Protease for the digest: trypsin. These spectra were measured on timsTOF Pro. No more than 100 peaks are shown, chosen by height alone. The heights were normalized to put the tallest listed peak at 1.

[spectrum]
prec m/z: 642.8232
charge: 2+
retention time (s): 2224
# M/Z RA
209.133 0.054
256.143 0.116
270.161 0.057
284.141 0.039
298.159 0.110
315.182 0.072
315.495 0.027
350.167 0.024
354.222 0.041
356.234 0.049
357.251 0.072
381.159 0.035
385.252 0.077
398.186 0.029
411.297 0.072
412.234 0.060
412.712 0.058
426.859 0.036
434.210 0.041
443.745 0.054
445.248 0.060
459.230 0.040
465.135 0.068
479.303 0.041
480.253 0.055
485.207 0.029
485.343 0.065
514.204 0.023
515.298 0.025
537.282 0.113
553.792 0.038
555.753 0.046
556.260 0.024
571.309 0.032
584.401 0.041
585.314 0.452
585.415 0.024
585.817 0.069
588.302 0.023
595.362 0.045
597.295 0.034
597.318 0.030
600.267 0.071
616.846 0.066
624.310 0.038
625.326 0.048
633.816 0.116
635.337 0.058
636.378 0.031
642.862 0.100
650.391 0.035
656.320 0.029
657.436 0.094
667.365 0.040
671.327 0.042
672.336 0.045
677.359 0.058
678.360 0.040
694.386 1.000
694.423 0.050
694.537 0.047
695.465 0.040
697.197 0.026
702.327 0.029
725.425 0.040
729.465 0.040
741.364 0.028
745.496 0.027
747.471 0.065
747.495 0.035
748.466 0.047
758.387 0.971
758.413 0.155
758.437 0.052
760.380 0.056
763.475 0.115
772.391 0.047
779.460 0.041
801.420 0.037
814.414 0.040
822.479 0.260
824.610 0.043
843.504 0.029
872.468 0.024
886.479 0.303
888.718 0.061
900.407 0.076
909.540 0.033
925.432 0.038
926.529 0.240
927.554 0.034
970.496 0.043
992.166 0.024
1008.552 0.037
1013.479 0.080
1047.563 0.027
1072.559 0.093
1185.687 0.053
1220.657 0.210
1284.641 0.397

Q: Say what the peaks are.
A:
y3: 385.252
y6: 758.387
y7: 886.479
y7^2+: 443.745
y8: 1072.559
y9^2+: 585.314
b5: 624.310
b7: 900.407
b8: 1013.479
y6-CH4SO: 694.386
y6-NH3: 741.364
y7-CH4SO: 822.479
b3-H2O: 381.159
prec-H2O^2+: 633.816
prec: 1284.641
internal-PWK: 412.234
internal-PWKPM(+15.99): 656.320
y9^2+ iso1: 585.817

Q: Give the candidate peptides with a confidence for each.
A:
- DPWKPM(+15.99)EIPR: very strong